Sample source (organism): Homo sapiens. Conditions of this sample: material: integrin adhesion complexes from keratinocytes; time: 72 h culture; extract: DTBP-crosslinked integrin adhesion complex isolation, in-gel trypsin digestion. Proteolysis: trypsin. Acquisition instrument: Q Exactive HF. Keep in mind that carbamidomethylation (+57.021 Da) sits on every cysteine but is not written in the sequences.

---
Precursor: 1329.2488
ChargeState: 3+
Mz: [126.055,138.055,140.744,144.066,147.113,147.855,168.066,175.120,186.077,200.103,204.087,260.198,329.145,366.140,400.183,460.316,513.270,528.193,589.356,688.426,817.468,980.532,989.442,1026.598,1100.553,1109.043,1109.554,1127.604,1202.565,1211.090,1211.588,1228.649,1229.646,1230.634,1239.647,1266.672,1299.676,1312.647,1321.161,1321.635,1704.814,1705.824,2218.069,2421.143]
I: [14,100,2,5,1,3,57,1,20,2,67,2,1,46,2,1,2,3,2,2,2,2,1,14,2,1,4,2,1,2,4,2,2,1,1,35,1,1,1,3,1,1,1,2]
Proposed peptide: unknown
Neutral mass: 3984.725 Da